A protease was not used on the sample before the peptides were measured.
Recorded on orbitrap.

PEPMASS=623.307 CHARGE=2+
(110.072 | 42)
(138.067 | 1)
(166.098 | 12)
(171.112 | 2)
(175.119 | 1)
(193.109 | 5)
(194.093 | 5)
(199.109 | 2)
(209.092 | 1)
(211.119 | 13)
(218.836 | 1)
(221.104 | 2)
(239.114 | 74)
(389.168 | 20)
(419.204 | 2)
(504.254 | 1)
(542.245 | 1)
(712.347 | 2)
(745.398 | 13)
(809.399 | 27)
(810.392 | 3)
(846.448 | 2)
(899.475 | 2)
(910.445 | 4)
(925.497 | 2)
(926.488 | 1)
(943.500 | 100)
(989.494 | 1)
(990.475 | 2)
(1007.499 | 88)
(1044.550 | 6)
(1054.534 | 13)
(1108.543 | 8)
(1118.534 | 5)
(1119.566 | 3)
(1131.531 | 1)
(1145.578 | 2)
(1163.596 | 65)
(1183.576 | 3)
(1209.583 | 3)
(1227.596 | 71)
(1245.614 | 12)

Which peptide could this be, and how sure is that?
HTPTPGIYM[Oxidation]GR
Estimated confidence: 99%
Alternatives: none

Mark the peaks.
{"imm H": 110.072, "internal-GI": 171.112, "y_1": 175.119, "internal-TP": 199.109, "a_2": 211.119, "b_2-H2O": 221.104, "b_2": 239.114, "b_4-H2O": 419.204, "y_9 2+": 504.254, "y_4": 542.245, "y_6": 712.347, "y_7-CH4SO": 745.398, "y_7": 809.399, "y_8-CH4SO": 846.448, "y_8": 910.445, "y_9-CH4SO": 943.500, "y_9-H2O": 989.494, "y_9-NH3": 990.475, "y_9": 1007.499, "y_10-CH4SO": 1044.550, "y_10": 1108.543, "precursor": 1245.614}

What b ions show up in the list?
b2.

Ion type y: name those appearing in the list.
y1, y4, y6, y7, y8, y9 and y10.